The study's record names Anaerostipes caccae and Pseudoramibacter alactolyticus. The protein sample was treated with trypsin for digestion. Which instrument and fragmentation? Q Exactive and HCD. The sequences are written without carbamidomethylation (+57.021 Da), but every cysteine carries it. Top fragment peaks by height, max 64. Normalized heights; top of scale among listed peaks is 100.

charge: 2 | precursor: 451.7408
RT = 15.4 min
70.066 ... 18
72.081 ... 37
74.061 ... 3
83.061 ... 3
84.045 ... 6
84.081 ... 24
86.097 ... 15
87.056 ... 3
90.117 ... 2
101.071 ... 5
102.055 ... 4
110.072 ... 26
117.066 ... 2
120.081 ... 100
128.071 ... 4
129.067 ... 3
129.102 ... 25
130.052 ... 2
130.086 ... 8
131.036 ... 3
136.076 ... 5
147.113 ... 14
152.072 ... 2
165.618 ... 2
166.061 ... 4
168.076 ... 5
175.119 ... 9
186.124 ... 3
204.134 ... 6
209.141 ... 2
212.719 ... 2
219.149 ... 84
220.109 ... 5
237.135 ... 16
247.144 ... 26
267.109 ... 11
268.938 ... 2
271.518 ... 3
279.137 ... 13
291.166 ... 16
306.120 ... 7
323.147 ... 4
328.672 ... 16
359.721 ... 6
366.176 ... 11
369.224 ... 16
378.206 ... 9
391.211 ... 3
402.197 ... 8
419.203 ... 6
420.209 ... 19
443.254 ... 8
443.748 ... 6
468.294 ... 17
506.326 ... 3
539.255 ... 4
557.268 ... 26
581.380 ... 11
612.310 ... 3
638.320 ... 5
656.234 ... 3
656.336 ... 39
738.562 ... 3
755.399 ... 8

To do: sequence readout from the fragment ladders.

A precursor at m/z 451.7408 with charge 2+ means a neutral mass of 901.467 Da.

y ladder as read from the C-terminus, with water plus a proton (19.018) as the base:
y1 147.113: +128.095 = K
y2 204.134: +57.021 = G
y3 291.166: +87.032 = S
y4 420.209: +129.043 = E
y5 557.268: +137.059 = H
y6 656.336: +99.068 = V
y7 755.399: +99.063 = V
The last y ion falls 147.08 short of MH+, which corresponds to F

We read the b series from the N-terminus, starting from a proton (1.007):
b2 247.144: +246.137 = a gap that could be F + V
b(n) 612.310: +365.166 = an unread stretch
Step from the last b ion to MH+ less water: 272.15 = an unread stretch

The peptide FVVHESGK is the match, with a theoretical mass of 901.466 Da.

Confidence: 99%
Explained peaks: 72.08 -> imm. V | 84.05 -> imm. E-H2O | 84.08 -> imm. K-NH3 | 102.06 -> imm. E | 110.07 -> imm. H | 120.08 -> imm. F | 129.10 -> y1-H2O | 130.09 -> y1-NH3 | 147.11 -> y1 | 186.12 -> y2-H2O | 204.13 -> y2 | 209.14 -> internal-VH-CO | 219.15 -> a2 | 237.14 -> internal-VH | 247.14 -> b2 | 267.11 -> internal-HE | 279.14 -> y5(2+) | 291.17 -> y3 | 328.67 -> y6(2+) | 366.18 -> internal-VHE | 378.21 -> y7(2+) | 402.20 -> y4-H2O | 420.21 -> y4 | 539.26 -> y5-H2O | 557.27 -> y5 | 612.31 -> b5 | 638.32 -> y6-H2O | 656.34 -> y6 | 755.40 -> y7
Probable co-eluting peptide: QGHIVPPR, charge 2, m/z 452.26; its peaks: 175.12 -> y1 | 323.15 -> b3 | 369.22 -> y3 | 468.29 -> y4 | 581.38 -> y5